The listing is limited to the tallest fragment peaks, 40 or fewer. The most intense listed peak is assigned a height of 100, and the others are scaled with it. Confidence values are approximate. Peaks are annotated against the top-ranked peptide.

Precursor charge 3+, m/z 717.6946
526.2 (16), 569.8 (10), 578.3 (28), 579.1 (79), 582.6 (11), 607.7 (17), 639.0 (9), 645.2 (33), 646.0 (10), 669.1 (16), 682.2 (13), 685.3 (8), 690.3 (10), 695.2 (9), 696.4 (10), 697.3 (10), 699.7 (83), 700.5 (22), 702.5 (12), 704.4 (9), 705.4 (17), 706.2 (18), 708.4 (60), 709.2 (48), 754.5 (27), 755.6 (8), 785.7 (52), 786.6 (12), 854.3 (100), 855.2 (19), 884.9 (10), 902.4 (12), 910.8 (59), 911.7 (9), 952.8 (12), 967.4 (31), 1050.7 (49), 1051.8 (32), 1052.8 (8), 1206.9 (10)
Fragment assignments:
569.8: y15^3+
607.7: y16^3+
639.0: b12^2+
645.2: y17^3+
669.1: y18^3+ or b18^3+
699.7: y12^2+
754.5: b7
755.6: b7 isotope
785.7: y14^2+
854.3: y15^2+
884.9: b16-H2O^2+
910.8: y16^2+
967.4: y17^2+
Candidate: FAIIHGDGPRPDVTFYSMK
Conf.: good, 90%
Modified residues: none
Chemical formula: C99H147N25O27S
Error: +0.0 ppm
Explained intensity: 45%
Stretches of unproven order: F1-A2, G6-D7, G8-D12, V13-K19

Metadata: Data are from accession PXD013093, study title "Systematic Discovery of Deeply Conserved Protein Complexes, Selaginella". Organism of origin: Selaginella moellendorffii. Recorded for this sample: run type: fraction series; material: green tissue; extract: native protein extract, size exclusion chromatography; fraction: SEC fraction 04. The proteins were cleaved with trypsin. Acquired on Orbitrap Fusion Lumos. Low-resolution MS/MS; allow 0.5 m/z on fragment masses.